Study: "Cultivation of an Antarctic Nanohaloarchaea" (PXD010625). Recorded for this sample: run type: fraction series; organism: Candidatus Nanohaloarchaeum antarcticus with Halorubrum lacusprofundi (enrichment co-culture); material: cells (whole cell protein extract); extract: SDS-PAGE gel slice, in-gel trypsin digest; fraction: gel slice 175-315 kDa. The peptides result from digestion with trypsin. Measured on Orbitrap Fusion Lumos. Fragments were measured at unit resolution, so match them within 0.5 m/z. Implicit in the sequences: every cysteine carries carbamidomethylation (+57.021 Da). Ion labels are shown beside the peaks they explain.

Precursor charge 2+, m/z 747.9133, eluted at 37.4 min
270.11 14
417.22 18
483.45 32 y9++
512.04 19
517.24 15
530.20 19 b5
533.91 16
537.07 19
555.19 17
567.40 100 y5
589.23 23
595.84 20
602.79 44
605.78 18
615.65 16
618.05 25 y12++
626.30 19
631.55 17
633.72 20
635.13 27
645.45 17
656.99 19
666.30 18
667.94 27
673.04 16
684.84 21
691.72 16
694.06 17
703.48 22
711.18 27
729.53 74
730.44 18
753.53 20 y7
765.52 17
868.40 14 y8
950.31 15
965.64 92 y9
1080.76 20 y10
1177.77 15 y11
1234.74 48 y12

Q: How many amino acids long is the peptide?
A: Number of residues: 14.

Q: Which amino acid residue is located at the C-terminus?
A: Residue: lysine (K).

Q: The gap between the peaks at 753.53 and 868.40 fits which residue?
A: The residue matching the gap of 114.87 is aspartate (D), residue mass 115.03.

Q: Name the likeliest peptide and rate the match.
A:
#1 IFGPDPDSVPPLLK, very strong

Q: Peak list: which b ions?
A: b5.

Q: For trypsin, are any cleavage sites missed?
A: No missed cleavages.

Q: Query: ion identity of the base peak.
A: Ion: y5. m/z: 567.40. Corresponds to the last 5 residues (PPLLK), charge 1+.